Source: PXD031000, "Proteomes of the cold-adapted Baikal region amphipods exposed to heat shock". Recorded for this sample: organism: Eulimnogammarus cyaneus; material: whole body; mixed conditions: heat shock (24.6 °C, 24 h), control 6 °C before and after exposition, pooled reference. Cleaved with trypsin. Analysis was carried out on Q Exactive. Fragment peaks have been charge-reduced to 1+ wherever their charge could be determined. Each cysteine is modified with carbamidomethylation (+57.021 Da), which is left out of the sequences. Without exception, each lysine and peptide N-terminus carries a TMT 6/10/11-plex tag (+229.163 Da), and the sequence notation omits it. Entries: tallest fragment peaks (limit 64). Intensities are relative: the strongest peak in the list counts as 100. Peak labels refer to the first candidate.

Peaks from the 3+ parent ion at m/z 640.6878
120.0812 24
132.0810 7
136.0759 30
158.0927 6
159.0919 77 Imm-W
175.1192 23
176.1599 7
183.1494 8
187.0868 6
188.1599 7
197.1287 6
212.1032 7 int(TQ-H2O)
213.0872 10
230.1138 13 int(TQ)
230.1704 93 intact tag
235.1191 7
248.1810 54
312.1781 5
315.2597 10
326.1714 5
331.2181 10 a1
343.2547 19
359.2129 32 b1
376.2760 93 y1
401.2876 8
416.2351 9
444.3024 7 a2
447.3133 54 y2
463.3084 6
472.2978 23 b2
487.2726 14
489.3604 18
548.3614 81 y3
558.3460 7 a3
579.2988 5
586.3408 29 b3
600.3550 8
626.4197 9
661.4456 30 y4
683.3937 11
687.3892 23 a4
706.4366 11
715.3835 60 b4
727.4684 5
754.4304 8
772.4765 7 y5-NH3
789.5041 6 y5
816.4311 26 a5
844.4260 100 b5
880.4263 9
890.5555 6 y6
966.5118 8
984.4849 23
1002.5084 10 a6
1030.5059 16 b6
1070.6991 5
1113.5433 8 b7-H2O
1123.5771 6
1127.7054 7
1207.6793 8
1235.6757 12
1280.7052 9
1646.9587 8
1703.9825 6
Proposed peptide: EINEEWTQITAK
How sure: 99%
Mods: only the fixed ones | Formula: C80[13C]8H140N18[15N]2O27 | Monoisotopic mass: 1919.0406 Da | Precursor mass error: +0.5 ppm | Cleavages seen: 11 of 11 | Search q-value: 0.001 | Measured neutral mass: 1919.042 Da